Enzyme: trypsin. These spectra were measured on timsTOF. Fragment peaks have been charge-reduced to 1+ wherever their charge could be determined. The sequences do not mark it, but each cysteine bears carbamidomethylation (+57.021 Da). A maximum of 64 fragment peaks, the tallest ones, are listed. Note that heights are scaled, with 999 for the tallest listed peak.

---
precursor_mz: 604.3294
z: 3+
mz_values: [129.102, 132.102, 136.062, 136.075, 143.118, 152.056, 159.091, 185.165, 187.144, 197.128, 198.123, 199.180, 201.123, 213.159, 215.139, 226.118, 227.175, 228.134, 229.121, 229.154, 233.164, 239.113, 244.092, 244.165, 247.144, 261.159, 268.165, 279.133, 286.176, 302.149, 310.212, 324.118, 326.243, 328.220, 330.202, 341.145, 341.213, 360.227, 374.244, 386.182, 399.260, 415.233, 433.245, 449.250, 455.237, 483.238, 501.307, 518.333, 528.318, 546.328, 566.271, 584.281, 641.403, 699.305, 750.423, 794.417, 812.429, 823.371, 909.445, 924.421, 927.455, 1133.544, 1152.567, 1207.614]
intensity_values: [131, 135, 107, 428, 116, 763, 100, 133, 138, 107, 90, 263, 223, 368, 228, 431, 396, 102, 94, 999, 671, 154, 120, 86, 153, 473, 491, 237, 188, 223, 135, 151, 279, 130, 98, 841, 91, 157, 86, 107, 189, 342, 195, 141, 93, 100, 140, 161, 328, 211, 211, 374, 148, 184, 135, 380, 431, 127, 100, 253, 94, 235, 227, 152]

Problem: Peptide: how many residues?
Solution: Residue count: 16.

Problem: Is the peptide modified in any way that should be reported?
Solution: No reportable modification.

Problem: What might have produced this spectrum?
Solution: LFATLLPQDPTFHTPL
Confidence: high

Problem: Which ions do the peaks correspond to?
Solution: y1 at 132.102, y2 at 229.154, a2 at 233.164, b2 at 261.159, int ATL-H2O at 268.165, int ATL at 286.176, int TLL-H2O at 310.212, int TLL at 328.220, y3 at 330.202, int PQD at 341.145, int TFH at 386.182, int ATLL at 399.260, b4-H2O at 415.233, b4 at 433.245, y4-H2O at 449.250, int PTFH at 483.238, a5 at 518.333, b5-H2O at 528.318, b5 at 546.328, int PTFHT at 584.281, b6-H2O at 641.403, y7-H2O at 794.417, y7 at 812.429, y8-H2O at 909.445, y8 at 927.455, y10 at 1152.567